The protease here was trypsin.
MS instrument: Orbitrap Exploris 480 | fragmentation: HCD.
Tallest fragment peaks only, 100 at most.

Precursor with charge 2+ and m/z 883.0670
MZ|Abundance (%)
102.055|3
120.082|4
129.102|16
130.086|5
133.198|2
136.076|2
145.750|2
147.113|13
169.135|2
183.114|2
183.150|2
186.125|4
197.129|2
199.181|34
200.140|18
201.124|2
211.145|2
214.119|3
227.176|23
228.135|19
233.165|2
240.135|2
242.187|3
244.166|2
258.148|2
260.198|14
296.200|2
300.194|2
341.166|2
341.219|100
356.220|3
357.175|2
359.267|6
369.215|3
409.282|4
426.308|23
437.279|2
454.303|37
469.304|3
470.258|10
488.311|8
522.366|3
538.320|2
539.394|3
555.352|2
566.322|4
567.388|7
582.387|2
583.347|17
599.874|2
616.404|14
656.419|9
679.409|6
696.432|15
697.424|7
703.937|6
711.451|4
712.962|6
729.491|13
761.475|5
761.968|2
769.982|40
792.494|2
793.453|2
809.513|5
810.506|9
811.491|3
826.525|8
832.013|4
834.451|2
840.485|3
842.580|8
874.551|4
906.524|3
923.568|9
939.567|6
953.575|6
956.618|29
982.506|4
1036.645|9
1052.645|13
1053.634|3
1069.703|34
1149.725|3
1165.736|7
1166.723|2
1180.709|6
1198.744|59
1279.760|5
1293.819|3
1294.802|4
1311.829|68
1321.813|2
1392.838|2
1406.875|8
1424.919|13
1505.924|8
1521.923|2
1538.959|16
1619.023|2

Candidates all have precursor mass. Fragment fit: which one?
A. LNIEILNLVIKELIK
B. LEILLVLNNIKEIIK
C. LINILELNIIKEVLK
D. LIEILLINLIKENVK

C, which is LINILELNIIKEVLK.

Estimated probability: 0.99
Labelled peaks: 147.11 [y1], 260.20 [y2], 359.27 [y3], 488.31 [y4], 616.40 [y5], 729.49 [y6], 842.58 [y7], 956.62 [y8], 1069.70 [y9], 1198.74 [y10], 599.87 [y10++], 1311.83 [y11], 656.42 [y11++], 1424.92 [y12], 712.96 [y12++], 1538.96 [y13], 769.98 [y13++], 826.53 [y14++], 227.18 [b2], 341.22 [b3], 454.30 [b4], 567.39 [b5], 696.43 [b6], 809.51 [b7], 923.57 [b8], 1036.65 [b9], 1149.73 [b10], 1406.88 [b12], 703.94 [b12++], 1505.92 [b13], 1619.02 [b14], 129.10 [y1-H2O], 130.09 [y1-NH3], 242.19 [y2-H2O], 1293.82 [y11-H2O], 1294.80 [y11-NH3], 1521.92 [y13-NH3], 761.48 [y13-NH3++], 437.28 [b4-NH3], 679.41 [b6-NH3], 792.49 [b7-NH3], 906.52 [b8-NH3], 199.18 [a2], 426.31 [a4], 539.39 [a5], 874.55 [prec-NH3++], 200.14 [internal IN-CO], 228.14 [internal IN], 240.14 [internal KE-H2O], 258.15 [internal KE], 356.22 [internal ILE], 469.30 [internal ILEL], 102.06 [imm E]